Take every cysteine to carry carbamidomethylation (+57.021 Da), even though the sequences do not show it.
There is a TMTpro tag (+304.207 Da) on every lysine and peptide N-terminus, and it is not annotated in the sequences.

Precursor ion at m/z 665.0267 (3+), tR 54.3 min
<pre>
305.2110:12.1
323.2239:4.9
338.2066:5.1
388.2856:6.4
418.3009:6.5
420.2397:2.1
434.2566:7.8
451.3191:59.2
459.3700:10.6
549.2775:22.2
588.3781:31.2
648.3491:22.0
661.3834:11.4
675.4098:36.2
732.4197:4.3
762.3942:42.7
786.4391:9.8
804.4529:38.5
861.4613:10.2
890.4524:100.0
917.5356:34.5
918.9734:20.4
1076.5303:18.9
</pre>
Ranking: {"EDVNQWLESHK": "very strong"}
Modified residues: only the fixed ones
Formula: C76[13C]14H139N19[15N]4O27
Theoretical neutral mass: 1992.0562 Da
Precursor error: +1.0 ppm
Share of listed intensity explained: 83%
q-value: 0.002
From protein: Sterile alpha motif domain-containing protein 9 (SAMD9, Q5K651)
Location: 17-27
Neutral mass: 1992.058 Da
Residues whose order the peaks leave open: none
Interpreted peaks: y3^2+ 338.2066; b1 434.2566; y1 451.3191; b2 549.2775; y2 588.3781; b3 648.3491; y3 675.4098; b4 762.3942; y4-H2O 786.4391; y4 804.4529; b5 890.4524; y5 917.5356; b6 1076.5303

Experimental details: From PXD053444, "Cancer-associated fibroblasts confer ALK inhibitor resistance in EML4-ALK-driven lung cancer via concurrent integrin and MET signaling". The sample is from Homo sapiens. The sample: run type: fraction series; extract: whole proteome (no phospho-enrichment); tmt channels: vehicle (DMSO) or ALK inhibitor (AL1), monoculture or coculture with fibroblasts, 4 replicates each; fraction: 13. The digestion used trypsin. Recorded on Q Exactive.